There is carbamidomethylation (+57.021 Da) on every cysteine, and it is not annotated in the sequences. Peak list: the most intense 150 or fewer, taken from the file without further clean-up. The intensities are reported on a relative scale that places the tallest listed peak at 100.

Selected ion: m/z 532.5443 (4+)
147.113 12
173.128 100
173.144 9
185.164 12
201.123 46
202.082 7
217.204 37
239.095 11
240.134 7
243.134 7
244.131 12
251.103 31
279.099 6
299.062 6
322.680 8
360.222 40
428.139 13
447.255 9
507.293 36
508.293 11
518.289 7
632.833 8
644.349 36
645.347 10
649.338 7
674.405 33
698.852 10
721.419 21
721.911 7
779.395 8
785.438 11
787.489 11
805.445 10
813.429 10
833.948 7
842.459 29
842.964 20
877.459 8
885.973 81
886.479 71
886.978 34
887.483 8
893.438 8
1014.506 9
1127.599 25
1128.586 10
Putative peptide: LSGVSNEAIRETLIHFGGVK
Estimated probability: 0.90
Formula: C94H155N27O29
Monoisotopic mass: 2126.1484 Da
Precursor error: -0.1 ppm
Matched intensity: 63%
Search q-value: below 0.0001
Protein match: UDP-N-acetylmuramoylalanine--D-glutamate ligase (murD, Q8DVE3)
Protein's organism: Streptococcus mutans
Residues whose order the peaks leave open: L1-S2, G3-V4, E7-I14, G17-V19
Identified fragments: 173.128 = a2; 885.973 = y16++; 886.479 = y16++ M+1; 201.123 = b2; 360.222 = y4; 507.293 = y5; 644.349 = y6; 886.978 = y16++ M+2; 842.459 = y15++; 842.964 = y15++ M+1; 147.113 = y1; 508.293 = y5 M+1; 785.438 = y14++; 645.347 = y6 M+1; 322.680 = y6++; 887.483 = y16++ M+3; 877.459 = y16-NH3++; 833.948 = y15-NH3++; 240.134 = b3-H2O; 202.082 = int SN

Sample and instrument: Sample species: Streptococcus mutans serotype C. Conditions of this sample: material: cytoplasmic membrane; medium: Terleckyj defined medium; genotype: sfp deletion. Enzymatic digestion was performed using trypsin. Spectra were acquired on Q Exactive HF.